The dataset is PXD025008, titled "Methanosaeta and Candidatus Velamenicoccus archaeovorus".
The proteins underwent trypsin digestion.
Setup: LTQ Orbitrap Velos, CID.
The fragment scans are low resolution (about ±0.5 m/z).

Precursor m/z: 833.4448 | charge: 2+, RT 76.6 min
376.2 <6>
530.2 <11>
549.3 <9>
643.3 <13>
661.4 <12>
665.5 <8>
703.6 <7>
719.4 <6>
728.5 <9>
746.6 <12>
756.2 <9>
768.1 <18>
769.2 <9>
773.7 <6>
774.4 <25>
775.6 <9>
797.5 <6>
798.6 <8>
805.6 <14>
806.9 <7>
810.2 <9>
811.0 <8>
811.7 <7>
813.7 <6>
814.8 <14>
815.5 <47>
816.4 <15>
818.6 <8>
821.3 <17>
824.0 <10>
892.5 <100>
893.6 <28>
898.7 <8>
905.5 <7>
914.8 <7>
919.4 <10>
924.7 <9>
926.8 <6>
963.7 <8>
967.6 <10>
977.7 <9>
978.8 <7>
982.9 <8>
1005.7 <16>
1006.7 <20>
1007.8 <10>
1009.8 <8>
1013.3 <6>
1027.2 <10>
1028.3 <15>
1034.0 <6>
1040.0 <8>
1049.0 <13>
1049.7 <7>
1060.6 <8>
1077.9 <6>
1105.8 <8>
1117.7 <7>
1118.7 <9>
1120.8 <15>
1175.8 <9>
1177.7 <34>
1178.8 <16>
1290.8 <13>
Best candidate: MPFLGDIPFVGGLFR 99%
Mods: none; Calculated monoisotopic mass: 1664.8749 Da; Precursor error: +0.1 ppm; Explained intensity: 39%; Backbone bonds with an ion: 8 of 14; Neutral mass: 1664.875 Da; Residues whose order the peaks leave open: P8-V10, G11-R15
Peak labels: b(3)+ at 376.2, y(5)+ at 549.3, b(6)+ at 661.4, y(13)++ at 719.4, y(14)++ at 768.1, b(7)+ at 774.4, b(7)+ isotope at 775.6, y(8)+ at 892.5, y(8)+ isotope at 893.6, y(9)+ at 1005.7, b(10)+ at 1117.7, y(10)+ at 1120.8, y(11)+ at 1177.7, y(11)+ isotope at 1178.8, y(12)+ at 1290.8